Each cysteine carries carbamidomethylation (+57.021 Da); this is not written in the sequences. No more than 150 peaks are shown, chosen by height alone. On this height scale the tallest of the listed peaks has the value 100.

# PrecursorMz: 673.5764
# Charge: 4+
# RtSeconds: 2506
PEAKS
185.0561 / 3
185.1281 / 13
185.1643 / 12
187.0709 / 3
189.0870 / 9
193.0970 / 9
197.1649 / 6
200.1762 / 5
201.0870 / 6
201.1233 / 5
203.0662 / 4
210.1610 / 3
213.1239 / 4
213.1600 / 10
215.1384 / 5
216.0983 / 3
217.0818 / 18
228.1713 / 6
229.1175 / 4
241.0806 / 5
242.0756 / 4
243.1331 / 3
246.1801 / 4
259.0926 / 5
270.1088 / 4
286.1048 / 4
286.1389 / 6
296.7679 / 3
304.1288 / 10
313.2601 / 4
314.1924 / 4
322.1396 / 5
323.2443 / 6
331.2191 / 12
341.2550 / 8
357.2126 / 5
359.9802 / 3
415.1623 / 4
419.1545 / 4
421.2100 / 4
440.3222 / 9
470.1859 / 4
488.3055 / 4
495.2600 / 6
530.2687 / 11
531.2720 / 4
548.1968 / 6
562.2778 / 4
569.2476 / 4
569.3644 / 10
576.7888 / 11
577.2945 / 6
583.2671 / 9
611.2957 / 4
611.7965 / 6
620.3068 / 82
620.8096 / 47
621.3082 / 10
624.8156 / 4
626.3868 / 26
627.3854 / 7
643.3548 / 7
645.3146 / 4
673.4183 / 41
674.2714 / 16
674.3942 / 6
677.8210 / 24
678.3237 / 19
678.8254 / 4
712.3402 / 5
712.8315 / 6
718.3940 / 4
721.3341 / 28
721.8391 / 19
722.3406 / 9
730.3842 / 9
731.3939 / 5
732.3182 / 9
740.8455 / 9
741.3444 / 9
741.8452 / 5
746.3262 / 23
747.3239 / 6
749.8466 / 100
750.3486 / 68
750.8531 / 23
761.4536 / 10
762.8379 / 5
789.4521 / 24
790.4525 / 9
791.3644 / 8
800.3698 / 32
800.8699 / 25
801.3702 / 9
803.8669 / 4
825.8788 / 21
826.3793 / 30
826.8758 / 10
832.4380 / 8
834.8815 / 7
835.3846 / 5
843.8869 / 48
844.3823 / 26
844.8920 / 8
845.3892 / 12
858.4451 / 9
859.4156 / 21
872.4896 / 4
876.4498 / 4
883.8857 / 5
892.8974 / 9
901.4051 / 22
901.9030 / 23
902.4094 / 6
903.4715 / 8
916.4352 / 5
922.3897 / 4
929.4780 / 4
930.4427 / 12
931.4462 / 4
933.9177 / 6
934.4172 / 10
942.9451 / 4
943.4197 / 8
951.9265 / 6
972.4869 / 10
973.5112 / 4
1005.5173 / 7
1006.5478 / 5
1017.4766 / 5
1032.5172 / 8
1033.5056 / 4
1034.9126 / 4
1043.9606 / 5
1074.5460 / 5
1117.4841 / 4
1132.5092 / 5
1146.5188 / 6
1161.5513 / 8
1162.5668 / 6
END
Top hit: KVIVEGYTDSTGSDSYNQSLSERR
Chance of being right: 99%
Elemental formula: C112H179N33O44
Calculated mass: 2690.2784 Da
Error: -0.7 ppm
Matched intensity: 67%
Cleavages seen: 16 of 23
Neutral mass: 2690.276 Da
Residues whose order the peaks leave open: K1-V2, N17-E22
What each peak is:
- internal-DS-18, 185.0561
- internal-VI-28, 185.1643
- internal-EG, 187.0709
- internal-ST, 189.0870
- a2, 200.1762
- internal-SL, 201.1233
- internal-DS, 203.0662
- b2-18, 210.1610
- internal-VI, 213.1600
- internal-QS, 216.0983
- internal-TD, 217.0818
- b2, 228.1713
- internal-VE, 229.1175
- internal-VEG, 286.1389
- internal-GYT-18, 304.1288
- a3, 313.2601
- y2-17, 314.1924
- internal-GYT, 322.1396
- b3-18, 323.2443
- y2, 331.2191
- b3, 341.2550
- b4, 440.3222
- y8^2, 495.2600
- y4-17, 530.2687
- y4-17 isotope, 531.2720
- b5, 569.3644
- y9^2, 576.7888
- y9^2 isotope, 577.2945
- y10-18^2, 611.2957
- y10-17^2, 611.7965
- y10^2, 620.3068
- y10^2 isotope, 620.8096
- y10^2 2nd isotope, 621.3082
- b6, 626.3868
- b6 isotope, 627.3854
- y5-17, 643.3548
- y11^2, 677.8210
- y11^2 isotope, 678.3237
- y11^2 2nd isotope, 678.8254
- y12^2, 721.3341
- y12^2 isotope, 721.8391
- y12^2 2nd isotope, 722.3406
- y6-17, 730.3842
- y6-17 isotope, 731.3939
- y13-18^2, 740.8455
- y13-18^2 isotope, 741.3444
- y13-18^2 2nd isotope, 741.8452
- y13^2, 749.8466
- y13^2 isotope, 750.3486
- y13^2 2nd isotope, 750.8531
- a7, 761.4536
- b7, 789.4521
- b7 isotope, 790.4525
- y14-18^2, 791.3644
- y14^2, 800.3698
- y14^2 isotope, 800.8699
- y14^2 2nd isotope, 801.3702
- y15-18^2, 834.8815
- y15-18^2 isotope, 835.3846
- y15^2, 843.8869
- y15^2 isotope, 844.3823
- y7-17, 858.4451
- b8-18, 872.4896
- y16^2, 901.4051
- y16^2 isotope, 901.9030
- y16^2 2nd isotope, 902.4094
- y17-17^2, 943.4197
- y17^2, 951.9265
- y8-17, 972.4869
- b9, 1005.5173
- b10-18, 1074.5460
- y20-18^2, 1117.4841

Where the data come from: Cleaved with trypsin. Peptides were fragmented with HCD and the spectra were recorded on Q Exactive.